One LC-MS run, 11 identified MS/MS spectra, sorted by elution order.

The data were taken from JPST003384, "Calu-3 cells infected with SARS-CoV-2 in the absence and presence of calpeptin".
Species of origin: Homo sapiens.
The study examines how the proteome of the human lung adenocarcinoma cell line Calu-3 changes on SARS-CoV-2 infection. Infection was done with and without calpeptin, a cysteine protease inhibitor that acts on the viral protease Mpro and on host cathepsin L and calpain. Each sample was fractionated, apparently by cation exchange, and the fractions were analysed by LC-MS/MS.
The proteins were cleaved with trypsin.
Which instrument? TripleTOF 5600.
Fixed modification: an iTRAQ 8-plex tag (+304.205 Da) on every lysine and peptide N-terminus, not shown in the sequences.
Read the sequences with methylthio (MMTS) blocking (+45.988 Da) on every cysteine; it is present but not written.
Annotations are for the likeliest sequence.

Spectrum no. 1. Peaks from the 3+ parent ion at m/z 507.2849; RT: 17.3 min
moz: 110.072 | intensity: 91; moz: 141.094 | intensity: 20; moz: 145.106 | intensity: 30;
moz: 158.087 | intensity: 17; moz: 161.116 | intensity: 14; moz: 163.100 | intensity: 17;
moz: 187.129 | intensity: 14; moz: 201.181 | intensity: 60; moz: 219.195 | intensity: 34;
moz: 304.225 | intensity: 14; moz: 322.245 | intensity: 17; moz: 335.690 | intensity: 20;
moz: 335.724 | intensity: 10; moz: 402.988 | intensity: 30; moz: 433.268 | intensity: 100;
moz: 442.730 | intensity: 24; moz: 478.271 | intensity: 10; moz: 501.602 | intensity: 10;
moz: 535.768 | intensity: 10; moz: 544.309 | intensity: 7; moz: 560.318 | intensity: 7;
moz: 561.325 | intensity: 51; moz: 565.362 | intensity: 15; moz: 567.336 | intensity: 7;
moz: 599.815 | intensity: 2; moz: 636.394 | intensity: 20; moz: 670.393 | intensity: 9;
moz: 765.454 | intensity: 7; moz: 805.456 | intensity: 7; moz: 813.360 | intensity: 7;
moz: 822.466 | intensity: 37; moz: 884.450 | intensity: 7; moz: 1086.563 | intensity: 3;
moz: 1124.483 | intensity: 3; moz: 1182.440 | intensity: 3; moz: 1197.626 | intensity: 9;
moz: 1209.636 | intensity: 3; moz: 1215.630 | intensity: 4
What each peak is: y2 +NK at 565.362, y3 +A at 636.394, y4 +E at 765.454, y5 +G at 822.466, b1 +Q at 433.268, b2 +Q at 561.325, b5 +HGE at 884.450, b5++ at 442.730, b2-NH3 at 544.309, a3 at 670.393, precursor-NH3+++ at 501.602, Imm-H at 110.072
Sequences that fit:
1. QQHGEANK (confidence 99%)
Protein's organism: Homo sapiens

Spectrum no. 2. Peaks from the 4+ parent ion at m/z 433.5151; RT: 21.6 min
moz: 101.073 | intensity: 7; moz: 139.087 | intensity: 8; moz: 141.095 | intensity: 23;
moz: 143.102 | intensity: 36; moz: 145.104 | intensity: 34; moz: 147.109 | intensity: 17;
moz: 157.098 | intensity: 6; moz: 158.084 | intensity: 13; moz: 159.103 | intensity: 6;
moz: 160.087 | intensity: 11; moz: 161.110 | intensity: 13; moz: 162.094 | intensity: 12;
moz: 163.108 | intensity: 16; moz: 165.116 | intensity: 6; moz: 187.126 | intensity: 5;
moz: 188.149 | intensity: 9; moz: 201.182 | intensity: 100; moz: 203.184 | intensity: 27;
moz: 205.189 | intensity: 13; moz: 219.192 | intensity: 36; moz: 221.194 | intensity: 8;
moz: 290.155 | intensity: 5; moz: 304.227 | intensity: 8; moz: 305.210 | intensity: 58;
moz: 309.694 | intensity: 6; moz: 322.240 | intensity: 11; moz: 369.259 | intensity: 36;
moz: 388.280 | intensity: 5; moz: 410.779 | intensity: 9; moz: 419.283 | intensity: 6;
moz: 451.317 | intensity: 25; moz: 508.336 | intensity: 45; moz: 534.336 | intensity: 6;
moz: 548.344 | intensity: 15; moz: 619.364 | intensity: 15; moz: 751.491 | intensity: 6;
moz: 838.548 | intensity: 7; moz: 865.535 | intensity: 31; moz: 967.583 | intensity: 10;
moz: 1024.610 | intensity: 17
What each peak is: y1 +K at 451.317, y2 +G at 508.336, b1++ +K at 369.259, b2 +T at 838.548, b3 +E at 967.583, b4 +G at 1024.610, b5++ +A at 548.344, y3-NH3 at 619.364, b2-H2O++ at 410.779, whole tag at 305.210
Sequences that fit:
1. KTEGAQGK (confidence 90%)
Protein's organism: Homo sapiens

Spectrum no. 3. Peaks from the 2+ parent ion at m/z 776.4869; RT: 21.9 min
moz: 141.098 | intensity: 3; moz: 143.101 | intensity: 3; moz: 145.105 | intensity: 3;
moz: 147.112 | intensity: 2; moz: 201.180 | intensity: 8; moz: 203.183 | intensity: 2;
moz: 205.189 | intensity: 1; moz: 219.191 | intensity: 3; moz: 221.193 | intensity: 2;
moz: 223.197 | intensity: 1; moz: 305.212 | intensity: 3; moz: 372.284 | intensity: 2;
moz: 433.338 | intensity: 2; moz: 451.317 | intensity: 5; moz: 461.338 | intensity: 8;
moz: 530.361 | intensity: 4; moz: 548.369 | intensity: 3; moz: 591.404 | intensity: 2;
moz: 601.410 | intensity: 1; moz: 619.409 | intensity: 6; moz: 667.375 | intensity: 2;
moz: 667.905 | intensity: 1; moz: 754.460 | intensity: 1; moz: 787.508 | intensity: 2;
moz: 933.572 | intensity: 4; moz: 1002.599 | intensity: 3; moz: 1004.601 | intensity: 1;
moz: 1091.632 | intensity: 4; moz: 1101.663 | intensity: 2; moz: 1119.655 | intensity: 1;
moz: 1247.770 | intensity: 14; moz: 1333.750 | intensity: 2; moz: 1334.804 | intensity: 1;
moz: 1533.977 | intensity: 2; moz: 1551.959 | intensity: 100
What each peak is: y1 +K at 451.317, y2 +P at 548.369, y3 +A at 619.409, y6 +SAR at 933.572, y8 +AS at 1091.632, b7 at 1004.601, b8 +P at 1101.663, y2-H2O at 530.361, y7-H2O at 1002.599, precursor at 1551.959, whole tag at 305.212
Sequences that fit:
1. RASSARAPK (confidence 90%)
Protein's organism: Homo sapiens

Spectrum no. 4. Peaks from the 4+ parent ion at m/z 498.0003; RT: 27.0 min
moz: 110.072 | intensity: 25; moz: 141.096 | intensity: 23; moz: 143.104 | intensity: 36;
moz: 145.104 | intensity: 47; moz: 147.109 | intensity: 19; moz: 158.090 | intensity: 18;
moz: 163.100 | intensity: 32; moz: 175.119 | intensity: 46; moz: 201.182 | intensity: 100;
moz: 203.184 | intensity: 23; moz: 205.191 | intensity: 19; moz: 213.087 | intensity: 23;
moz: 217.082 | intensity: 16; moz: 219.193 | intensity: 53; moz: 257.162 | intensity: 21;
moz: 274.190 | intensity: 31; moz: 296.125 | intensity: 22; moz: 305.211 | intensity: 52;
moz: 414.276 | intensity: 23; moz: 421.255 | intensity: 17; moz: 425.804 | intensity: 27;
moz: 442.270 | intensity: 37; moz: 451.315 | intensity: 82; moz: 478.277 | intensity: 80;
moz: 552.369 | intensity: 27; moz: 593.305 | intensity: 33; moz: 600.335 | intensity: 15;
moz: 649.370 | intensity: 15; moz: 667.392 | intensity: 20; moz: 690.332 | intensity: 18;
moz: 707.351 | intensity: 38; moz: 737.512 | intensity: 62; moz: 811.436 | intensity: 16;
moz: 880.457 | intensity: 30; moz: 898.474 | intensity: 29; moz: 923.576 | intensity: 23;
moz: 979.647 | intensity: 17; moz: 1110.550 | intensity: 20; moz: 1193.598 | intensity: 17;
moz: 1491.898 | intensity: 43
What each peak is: y1 +R at 175.119, y2 +V at 274.190, y3 +F at 421.255, y4 +G at 478.277, y5 +D at 593.305, y6 +N at 707.351, b1 +H at 442.270, b3 +TG at 600.335, b5 +PN at 811.436, b6 +S at 898.474, b8 +PD at 1110.550, y1-NH3 at 158.090, y2-NH3 at 257.162, y6-NH3 at 690.332, b6-H2O at 880.457, b9-H2O at 1193.598, a1 at 414.276, Imm-H at 110.072, whole tag at 305.211
Sequences that fit:
1. HTGPNSPDTANDGFVR (confidence 99%)

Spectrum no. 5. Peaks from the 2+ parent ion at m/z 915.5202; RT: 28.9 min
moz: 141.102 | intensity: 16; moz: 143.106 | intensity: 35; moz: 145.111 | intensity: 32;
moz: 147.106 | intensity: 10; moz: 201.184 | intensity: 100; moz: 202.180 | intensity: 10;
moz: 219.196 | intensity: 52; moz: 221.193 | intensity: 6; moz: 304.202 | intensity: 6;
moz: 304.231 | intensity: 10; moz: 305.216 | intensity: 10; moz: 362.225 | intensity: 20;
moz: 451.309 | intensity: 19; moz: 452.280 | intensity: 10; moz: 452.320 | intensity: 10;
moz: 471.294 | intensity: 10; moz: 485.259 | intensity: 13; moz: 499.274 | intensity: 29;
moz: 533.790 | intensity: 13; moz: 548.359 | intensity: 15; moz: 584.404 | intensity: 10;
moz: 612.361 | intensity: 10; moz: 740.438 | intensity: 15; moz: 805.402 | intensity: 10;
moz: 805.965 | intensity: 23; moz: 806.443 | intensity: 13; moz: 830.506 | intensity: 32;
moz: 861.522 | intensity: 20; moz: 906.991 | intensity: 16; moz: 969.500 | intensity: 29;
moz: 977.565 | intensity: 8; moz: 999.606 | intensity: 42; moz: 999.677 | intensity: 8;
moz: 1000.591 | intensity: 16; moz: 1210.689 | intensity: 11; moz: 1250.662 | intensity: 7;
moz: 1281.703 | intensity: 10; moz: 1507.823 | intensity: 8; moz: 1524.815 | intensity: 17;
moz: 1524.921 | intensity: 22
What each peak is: y1 +K at 451.309, y5 at 861.522, b1 +G at 362.225, b6 at 969.500, b6++ at 485.259, b7++ +P at 533.790, b9 +AL at 1250.662, a2 at 471.294, precursor-NH3++ at 906.991
Sequences that fit:
1. GHLENNPALEK (confidence 90%)

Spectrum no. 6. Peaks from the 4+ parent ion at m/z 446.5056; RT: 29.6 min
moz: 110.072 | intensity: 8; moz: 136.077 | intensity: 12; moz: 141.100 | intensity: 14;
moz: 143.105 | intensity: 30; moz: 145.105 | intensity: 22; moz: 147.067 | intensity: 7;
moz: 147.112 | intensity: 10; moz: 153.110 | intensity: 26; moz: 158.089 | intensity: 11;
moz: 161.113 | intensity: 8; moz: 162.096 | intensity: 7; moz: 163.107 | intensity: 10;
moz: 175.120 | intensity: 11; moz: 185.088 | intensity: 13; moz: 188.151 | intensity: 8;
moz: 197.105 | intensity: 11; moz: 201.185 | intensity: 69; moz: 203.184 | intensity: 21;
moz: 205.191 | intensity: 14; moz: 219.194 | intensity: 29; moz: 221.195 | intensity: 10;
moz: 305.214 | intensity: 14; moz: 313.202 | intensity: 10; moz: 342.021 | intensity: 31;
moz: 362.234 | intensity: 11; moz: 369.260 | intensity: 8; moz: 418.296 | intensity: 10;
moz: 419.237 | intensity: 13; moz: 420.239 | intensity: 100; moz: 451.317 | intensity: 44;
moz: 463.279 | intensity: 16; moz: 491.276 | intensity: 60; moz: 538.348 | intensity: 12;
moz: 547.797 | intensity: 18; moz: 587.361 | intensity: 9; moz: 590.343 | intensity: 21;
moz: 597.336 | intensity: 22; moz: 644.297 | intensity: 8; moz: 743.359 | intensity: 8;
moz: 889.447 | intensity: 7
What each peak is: y1 +K at 451.317, y7++ at 547.797, y8++ +V at 597.336, b1 +D at 420.239, b2 +A at 491.276, b3 +V at 590.343, a2 at 463.279, whole tag at 305.214
Sequences that fit:
1. DAVVGRPSMDK (confidence 99%)
Protein's organism: Homo sapiens

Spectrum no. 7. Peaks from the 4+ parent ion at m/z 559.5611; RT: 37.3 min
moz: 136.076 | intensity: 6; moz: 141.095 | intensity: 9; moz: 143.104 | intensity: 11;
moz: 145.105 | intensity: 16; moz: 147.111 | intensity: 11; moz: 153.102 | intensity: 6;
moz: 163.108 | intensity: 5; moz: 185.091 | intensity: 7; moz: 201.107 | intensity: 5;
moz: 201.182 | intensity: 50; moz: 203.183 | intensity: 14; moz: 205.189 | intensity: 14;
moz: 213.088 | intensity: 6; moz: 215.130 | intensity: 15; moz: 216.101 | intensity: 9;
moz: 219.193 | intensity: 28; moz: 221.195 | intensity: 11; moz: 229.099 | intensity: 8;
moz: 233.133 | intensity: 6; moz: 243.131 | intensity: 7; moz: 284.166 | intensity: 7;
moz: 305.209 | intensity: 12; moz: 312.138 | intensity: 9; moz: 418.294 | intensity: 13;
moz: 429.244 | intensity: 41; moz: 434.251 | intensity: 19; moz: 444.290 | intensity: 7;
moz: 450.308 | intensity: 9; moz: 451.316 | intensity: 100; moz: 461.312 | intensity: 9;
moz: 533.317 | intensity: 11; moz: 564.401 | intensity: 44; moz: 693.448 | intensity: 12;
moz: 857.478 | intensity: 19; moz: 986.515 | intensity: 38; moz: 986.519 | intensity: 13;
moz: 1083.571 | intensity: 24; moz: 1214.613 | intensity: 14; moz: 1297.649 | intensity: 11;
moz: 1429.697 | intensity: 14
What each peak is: y1 +K at 451.316, y2 +L at 564.401, y3 +E at 693.448, b1 +R at 461.312, b5 at 857.478, b5++ at 429.244, b6 +E at 986.519, b7 +P at 1083.571, b8 +M at 1214.613, b10 +TN at 1429.697, b9-H2O at 1297.649, internal-PS at 185.091, internal-PM-CO at 201.107, internal-PD at 213.088, internal-PM at 229.099
Sequences that fit:
1. RPSPDEPMTNLELK (confidence 99%)
Protein's organism: Homo sapiens

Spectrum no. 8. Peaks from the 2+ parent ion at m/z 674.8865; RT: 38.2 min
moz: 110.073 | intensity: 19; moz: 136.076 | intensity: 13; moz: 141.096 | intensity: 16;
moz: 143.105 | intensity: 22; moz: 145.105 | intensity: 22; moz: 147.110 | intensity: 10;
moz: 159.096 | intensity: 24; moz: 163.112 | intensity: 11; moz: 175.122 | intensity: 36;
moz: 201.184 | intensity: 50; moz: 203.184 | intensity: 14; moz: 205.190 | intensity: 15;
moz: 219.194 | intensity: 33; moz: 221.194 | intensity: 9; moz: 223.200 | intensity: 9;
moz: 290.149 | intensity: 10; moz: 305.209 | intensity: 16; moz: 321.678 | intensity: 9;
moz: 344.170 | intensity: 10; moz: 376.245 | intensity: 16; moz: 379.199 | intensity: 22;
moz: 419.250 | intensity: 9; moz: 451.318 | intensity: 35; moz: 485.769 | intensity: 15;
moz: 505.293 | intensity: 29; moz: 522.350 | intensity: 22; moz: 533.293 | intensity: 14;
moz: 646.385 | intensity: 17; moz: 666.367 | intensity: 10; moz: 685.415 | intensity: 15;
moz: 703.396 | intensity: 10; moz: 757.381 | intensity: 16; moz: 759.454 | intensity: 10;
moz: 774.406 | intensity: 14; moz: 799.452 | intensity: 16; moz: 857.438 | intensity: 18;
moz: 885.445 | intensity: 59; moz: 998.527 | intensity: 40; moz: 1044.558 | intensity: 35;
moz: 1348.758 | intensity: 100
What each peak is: y1 +R at 175.122, y5 at 703.396, b1 +N at 419.250, b2 +N at 533.293, b3 +I at 646.385, b4 +I at 759.454, y2-NH3 at 344.170, y6-NH3 at 799.452, precursor-NH3++ at 666.367, precursor at 1348.758, whole tag at 305.209
Sequences that fit:
1. NNIIQTWR (confidence 98%)
Protein's organism: Homo sapiens

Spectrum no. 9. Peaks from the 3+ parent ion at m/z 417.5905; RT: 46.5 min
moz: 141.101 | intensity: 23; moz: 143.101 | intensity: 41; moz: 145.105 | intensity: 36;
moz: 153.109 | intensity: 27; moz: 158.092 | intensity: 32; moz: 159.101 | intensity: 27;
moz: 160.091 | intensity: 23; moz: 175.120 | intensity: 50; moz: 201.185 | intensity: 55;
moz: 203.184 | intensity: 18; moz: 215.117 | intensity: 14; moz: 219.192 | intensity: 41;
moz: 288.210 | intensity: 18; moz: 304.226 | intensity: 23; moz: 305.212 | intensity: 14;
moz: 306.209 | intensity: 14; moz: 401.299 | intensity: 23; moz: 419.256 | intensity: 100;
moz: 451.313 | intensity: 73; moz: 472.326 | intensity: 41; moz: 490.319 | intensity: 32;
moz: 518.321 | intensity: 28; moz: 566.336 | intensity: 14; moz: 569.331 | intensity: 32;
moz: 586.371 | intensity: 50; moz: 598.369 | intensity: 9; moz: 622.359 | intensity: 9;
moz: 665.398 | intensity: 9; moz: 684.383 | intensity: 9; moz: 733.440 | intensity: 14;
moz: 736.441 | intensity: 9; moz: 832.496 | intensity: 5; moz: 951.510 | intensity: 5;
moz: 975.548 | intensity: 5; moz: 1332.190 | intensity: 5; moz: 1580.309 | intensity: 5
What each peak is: y1 +R at 175.120, y4 +ALI at 472.326, y5 +N at 586.371, y6 +F at 733.440, y7 +V at 832.496, b1 +N at 419.256, b2 +V at 518.321, b3 +F at 665.398, y1-NH3 at 158.092, y5-NH3 at 569.331, whole tag at 305.212
Sequences that fit:
1. NVFNALIR (confidence 99%)
Protein's organism: Homo sapiens

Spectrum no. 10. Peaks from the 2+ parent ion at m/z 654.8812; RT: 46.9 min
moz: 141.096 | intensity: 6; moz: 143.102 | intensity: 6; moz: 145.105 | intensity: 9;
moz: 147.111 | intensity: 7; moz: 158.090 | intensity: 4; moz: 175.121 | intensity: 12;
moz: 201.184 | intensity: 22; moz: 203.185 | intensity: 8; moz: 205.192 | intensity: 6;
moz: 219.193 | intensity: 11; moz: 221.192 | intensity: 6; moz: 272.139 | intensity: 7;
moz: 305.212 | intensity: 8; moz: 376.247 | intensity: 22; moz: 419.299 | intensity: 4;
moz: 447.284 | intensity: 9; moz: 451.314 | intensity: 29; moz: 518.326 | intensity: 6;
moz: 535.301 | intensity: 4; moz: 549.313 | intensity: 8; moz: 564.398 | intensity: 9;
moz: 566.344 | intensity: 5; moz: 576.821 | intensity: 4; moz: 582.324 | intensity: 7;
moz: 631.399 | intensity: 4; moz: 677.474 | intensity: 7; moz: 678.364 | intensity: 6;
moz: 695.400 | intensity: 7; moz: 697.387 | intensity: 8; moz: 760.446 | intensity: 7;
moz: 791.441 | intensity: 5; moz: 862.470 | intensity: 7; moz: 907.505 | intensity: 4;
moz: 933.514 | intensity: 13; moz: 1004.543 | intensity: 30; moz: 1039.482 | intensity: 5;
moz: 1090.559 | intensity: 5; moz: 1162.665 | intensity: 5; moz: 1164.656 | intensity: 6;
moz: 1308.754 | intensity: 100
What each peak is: y1 +R at 175.121, y4 +FLN at 549.313, y5 +E at 678.364, y6 +L at 791.441, y7 +A at 862.470, y8 +A at 933.514, b1 +A at 376.247, b2 +A at 447.284, b3 +A at 518.326, b4 +L at 631.399, b5 +E at 760.446, b6 +F at 907.505, y1-NH3 at 158.090, y2-NH3 at 272.139, a2 at 419.299, precursor at 1308.754, whole tag at 305.212
Sequences that fit:
1. AAALEFLNR (confidence 99%)
Protein's organism: Homo sapiens

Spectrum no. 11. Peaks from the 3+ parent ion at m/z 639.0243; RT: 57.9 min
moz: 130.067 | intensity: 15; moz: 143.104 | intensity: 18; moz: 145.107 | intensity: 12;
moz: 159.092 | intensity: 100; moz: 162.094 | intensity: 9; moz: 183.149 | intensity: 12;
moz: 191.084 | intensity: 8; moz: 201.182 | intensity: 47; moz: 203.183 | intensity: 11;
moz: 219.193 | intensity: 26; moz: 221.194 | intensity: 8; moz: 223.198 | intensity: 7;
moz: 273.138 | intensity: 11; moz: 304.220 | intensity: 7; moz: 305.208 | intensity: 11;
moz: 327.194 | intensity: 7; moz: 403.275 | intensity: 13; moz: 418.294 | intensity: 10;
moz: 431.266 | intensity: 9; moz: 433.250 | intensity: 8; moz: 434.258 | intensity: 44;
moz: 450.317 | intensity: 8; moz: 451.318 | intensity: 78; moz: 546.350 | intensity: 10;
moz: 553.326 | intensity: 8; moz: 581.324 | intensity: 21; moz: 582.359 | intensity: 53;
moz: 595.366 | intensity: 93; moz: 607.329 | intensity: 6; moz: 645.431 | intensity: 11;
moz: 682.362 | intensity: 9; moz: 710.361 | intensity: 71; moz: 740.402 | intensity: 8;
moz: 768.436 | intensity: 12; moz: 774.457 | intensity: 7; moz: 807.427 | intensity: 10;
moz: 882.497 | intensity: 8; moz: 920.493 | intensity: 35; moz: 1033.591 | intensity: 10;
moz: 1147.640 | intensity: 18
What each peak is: y1 +K at 451.318, y2 +M at 582.359, y3 +W at 768.436, y4 +N at 882.497, b1 +E at 434.258, b2 +F at 581.324, b3 +E at 710.361, b4 +P at 807.427, b5 +L at 920.493, b6 +L at 1033.591, b7 +N at 1147.640, a2 at 553.326, a3 at 682.362, Imm-W at 159.092
Sequences that fit:
1. EFEPLLNWMK (confidence 99%)
Protein's organism: Homo sapiens